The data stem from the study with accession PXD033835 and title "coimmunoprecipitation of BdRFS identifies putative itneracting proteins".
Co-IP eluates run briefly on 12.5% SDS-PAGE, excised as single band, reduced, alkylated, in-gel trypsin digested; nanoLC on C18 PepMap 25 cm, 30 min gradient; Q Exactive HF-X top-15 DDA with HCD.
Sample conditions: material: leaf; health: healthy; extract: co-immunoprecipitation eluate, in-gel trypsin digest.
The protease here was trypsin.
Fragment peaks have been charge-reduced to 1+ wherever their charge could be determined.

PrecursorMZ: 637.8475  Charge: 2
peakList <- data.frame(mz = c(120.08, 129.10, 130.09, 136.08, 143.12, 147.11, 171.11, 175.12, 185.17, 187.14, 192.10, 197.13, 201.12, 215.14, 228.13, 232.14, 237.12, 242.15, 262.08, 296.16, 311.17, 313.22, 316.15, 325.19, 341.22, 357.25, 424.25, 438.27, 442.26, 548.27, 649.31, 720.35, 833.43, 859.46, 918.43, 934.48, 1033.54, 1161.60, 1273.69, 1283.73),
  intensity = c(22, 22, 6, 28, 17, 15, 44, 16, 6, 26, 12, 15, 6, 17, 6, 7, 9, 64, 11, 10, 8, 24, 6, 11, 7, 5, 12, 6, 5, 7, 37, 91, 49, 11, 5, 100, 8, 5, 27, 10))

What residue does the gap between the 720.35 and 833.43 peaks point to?
Gap: 113.08 | Match: leucine or isoleucine (L/I) | Residue mass: 113.08

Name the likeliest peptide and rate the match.
* LGAVTIATNMAGR (prob. 0.99)

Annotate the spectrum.
143.12 = a2, 171.11 = b2, 175.12 = y1, 187.14 = TI-28 internal, 197.13 = TI-18 internal, 201.12 = VT internal, 215.14 = TI internal, 228.13 = GAV internal, 232.14 = y2, 242.15 = b3, 313.22 = a4, 316.15 = y6-18(2+), 341.22 = b4, 424.25 = b5-18, 442.26 = b5, 548.27 = y5, 649.31 = y6, 720.35 = y7, 833.43 = y8, 934.48 = y9, 1033.54 = y10, 1161.60 = y12

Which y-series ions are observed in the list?
y1, y2, y5, y6, y7, y8, y9, y10 and y12.

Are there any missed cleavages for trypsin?
The peptide contains none.

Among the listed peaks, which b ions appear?
b2, b3, b4 and b5.

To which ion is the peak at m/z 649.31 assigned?
The ion y6 accounts for m/z 649.31: the last 6 residues (TNMAGR), charge 1+.